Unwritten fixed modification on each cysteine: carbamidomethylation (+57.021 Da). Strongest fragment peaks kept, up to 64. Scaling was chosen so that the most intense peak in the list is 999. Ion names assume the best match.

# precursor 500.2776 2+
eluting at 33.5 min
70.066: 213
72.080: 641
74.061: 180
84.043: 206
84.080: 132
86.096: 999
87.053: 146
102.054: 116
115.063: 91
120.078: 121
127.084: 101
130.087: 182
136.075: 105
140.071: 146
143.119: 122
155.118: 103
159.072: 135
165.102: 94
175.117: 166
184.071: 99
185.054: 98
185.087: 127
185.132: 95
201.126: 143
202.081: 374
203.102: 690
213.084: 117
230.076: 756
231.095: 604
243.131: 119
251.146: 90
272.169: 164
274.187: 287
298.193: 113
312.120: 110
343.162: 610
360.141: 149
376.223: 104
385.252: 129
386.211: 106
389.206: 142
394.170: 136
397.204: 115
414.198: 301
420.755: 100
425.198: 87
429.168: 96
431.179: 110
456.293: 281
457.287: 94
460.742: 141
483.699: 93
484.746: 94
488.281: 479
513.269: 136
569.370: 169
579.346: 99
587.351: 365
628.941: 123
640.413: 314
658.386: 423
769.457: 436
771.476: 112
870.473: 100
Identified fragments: imm. P 70.066 | a1 74.061 | imm. E-H2O 84.043 | imm. L/I 86.096 | imm. E 102.054 | y1 175.117 | a2 203.102 | b2-H2O 213.084 | b2 231.095 | y2 272.169 | b3 360.141 | y7-H2O 2+ 376.223 | y3 385.252 | b4 431.179 | y4 456.293 | y5 569.370 | y6 640.413 | y7 769.457
Best match: TEEALALPR (99%)
Modified residues: none
Formula: C43H74N12O15
Cleavages seen: 7 of 8
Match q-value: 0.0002
Taxon: Homo sapiens
Precursor neutral mass: 998.541 Da
Stretches of unproven order: T1-E2

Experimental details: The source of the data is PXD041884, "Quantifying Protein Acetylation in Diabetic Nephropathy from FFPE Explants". The sample was sourced from Homo sapiens. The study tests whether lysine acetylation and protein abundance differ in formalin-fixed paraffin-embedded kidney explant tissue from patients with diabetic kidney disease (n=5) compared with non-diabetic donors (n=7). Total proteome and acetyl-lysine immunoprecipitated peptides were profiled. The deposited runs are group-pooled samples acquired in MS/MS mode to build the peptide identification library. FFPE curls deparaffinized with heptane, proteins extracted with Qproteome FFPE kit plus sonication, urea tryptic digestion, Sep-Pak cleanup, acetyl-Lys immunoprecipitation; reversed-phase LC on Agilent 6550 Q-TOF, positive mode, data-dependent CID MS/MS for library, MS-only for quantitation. Recorded for this sample: material: kidney explant tissue (formalin-fixed paraffin-embedded); clinical group: diabetic kidney disease. The peptides come from proteins digested with trypsin. The instrument was 6550 iFunnel Q-TOF LC/MS, and the fragmentation method was CID.